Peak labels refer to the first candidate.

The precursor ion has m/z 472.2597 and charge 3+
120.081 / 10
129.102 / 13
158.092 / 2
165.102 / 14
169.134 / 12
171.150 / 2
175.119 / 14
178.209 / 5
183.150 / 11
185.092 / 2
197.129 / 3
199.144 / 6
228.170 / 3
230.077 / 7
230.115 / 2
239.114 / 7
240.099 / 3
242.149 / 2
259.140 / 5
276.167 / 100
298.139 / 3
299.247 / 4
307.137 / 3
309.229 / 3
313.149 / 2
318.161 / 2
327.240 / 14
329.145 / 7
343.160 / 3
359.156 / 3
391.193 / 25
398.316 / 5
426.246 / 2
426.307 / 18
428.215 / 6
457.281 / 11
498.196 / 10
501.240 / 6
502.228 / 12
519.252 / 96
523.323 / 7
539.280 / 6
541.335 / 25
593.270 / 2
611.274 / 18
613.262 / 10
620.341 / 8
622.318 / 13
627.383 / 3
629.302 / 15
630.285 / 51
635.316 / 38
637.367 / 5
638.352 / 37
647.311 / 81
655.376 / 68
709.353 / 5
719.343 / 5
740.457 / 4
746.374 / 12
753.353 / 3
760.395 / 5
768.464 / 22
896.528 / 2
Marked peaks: 175.12 y1 +R, 276.17 y2 +T, 391.19 y3 +D, 519.25 y4 +Q, 647.31 y5 +Q, 760.40 y6 +L, 228.17 b2 +KV, 327.24 b3 +V, 426.31 b4 +V, 541.34 b5 +D, 655.38 b6 +N, 768.46 b7 +L, 896.53 b8 +Q, 158.09 y1-NH3, 259.14 y2-NH3, 501.24 y4-H2O, 502.23 y4-NH3, 629.30 y5-H2O, 630.29 y5-NH3, 309.23 b3-H2O, 523.32 b5-H2O, 637.37 b6-H2O, 638.35 b6-NH3, 299.25 a3, 398.32 a4, 627.38 a6, 171.15 VV-CO internal, 199.14 VV internal, 230.08 DN internal, 242.15 LQ internal, 329.15 VDN internal, 343.16 DNL internal, 428.22 VVDN internal
Call: KVVVDNLQQDTR (confidence 99%)
PTMs: none
Chemical formula: C59H103N19O21
Mass error: -0.2 ppm
Precursor neutral mass: 1413.757 Da
Residues whose order the peaks leave open: K1-V2

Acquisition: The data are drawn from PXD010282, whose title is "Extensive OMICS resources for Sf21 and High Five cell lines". The study's record names Spodoptera frugiperda and Trichoplusia ni. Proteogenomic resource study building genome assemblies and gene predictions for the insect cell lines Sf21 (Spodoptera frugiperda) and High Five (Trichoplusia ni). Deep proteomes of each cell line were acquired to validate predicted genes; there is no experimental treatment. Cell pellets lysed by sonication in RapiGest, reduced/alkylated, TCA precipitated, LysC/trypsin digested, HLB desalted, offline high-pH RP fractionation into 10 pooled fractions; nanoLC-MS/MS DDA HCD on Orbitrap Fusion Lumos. Sample details: strain: High Five; material: cells; extract: tryptic peptides, high pH reversed-phase prefractionated; method: MaxQuant Andromeda peak list, HCD FTMS. The sample was digested using trypsin. Fragment peaks have been charge-reduced to 1+ wherever their charge could be determined.